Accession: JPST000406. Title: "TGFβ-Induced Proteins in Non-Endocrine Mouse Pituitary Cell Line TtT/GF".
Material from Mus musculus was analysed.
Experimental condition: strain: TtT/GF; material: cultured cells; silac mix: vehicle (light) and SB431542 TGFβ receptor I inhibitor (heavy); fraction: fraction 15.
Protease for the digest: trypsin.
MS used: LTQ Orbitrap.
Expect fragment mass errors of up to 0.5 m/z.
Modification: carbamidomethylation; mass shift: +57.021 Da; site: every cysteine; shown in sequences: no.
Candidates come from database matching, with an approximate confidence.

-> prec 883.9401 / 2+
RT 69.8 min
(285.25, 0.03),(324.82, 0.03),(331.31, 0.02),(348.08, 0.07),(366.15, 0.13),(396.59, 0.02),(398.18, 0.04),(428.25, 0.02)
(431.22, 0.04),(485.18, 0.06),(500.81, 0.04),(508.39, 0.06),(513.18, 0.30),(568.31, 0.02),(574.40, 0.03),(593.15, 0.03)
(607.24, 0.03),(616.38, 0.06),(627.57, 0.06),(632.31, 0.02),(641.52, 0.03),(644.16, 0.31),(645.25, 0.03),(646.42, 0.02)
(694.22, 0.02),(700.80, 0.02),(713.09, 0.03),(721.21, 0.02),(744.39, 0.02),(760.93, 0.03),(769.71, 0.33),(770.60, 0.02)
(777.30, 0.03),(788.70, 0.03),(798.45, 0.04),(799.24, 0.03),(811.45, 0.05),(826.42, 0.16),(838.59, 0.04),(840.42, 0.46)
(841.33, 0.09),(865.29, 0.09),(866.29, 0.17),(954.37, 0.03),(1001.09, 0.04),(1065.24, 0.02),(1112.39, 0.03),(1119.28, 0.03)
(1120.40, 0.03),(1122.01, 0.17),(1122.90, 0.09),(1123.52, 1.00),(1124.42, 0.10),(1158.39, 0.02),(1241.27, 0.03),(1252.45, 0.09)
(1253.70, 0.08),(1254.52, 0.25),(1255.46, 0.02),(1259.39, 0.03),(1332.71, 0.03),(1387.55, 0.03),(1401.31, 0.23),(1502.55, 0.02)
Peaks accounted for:
mz,ion
508.39,y5
866.29,y9
1123.52,y11 +PC
1254.52,y12 +M
769.71,y14++ +HF
826.42,y15++ +I
366.15,b3 +DIH
513.18,b4 +F
644.16,b5 +M
1158.39,b10
1259.39,b11 +T
1387.55,b13 +GA
348.08,b3-H2O
485.18,a4
645.25,b5 13C
1124.42,y11 13C
1255.46,y12 13C
Match: DIHFMPCSGLTGANIK(+6)
Confidence: 0.50
Next best: DIHFMPCSGLTGANLK(+6) (prob. 0.50)
The sequence fits with Ile and with Leu.
Precursor neutral mass: 1765.866 Da